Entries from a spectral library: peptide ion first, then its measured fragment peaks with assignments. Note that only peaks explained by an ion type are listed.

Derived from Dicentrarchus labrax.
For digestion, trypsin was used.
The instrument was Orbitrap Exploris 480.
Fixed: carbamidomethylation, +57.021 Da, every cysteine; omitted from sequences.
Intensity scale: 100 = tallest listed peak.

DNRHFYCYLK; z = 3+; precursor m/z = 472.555
1. 120.081:80.7 = immonium F
2. 129.102:74.6 = y1-H2O
3. 130.086:58.7 = y1-NH3
4. 136.076:100.0 = immonium Y
5. 147.113:54.5 = y1
6. 260.196:13.2 = y2
7. 262.122:12.9 = b4²⁺
8. 324.101:12.6 = YC internal
9. 335.656:23.0 = b5²⁺
10. 386.176:16.3 = b3
11. 417.188:24.2 = b6²⁺
12. 497.203:56.9 = b7²⁺
13. 523.237:36.6 = b4
14. 583.293:21.8 = y4
15. 746.356:21.3 = y5
Estimated confidence: 0.99

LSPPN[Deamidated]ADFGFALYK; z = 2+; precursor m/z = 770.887
1. 120.081:42.2 = immonium F
2. 129.102:29.9 = y1-H2O
3. 130.086:16.2 = y1-NH3
4. 136.076:38.7 = immonium Y
5. 147.113:32.2 = y1
6. 157.097:8.4 = SP-CO internal
7. 173.127:5.6 = a2
8. 185.092:5.9 = SP internal
9. 201.123:7.1 = b2
10. 310.139:13.9 = PPN[Deamidated] internal
11. 310.177:21.6 = y2
12. 622.304:37.5 = y11²⁺
13. 670.831:100.0 = y12²⁺
14. 845.460:9.1 = y7
15. 960.481:5.4 = y8
16. 1146.549:12.6 = y10
17. 1243.603:22.9 = y11
Estimated confidence: 0.95